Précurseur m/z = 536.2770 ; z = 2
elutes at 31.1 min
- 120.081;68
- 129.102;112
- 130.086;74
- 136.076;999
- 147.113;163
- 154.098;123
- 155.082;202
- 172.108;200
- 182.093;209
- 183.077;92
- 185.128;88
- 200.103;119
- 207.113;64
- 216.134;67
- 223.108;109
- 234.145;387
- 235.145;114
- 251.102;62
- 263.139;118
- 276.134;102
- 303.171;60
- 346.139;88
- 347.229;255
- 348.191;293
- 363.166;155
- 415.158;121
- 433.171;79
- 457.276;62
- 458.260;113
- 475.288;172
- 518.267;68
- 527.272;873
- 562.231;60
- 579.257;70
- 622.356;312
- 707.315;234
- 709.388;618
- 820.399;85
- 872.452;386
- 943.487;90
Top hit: QAYSFQLSK (0.99)
Modifications: none | Calculated mass: 1070.5397 Da | Error: -0.2 ppm | Intensity explained: 84% | Cleavages seen: 8 of 8 | Neutral mass: 1070.539 Da
Fragment ions: 120.081 imm(F) | 129.102 y1-H2O | 130.086 y1-NH3 | 136.076 imm(Y) | 147.113 y1 | 172.108 a2 | 182.093 b2-H2O | 183.077 b2-NH3 | 200.103 b2 | 216.134 y2-H2O | 223.108 internal-YS-CO | 234.145 y2 | 251.102 internal-YS | 276.134 internal-FQ | 303.171 y5-NH3++ | 346.139 b3-NH3 | 347.229 y3 | 363.166 b3 | 433.171 b4-NH3 | 457.276 y4-H2O | 458.260 y4-NH3 | 475.288 y4 | 527.272 parent-H2O++ | 579.257 b5-H2O | 622.356 y5 | 707.315 b6-H2O | 709.388 y6 | 820.399 b7-H2O | 872.452 y7 | 943.487 y8

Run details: Recorded for this sample: run type: standard. Dissociation method: HCD. Source: synthetic peptides.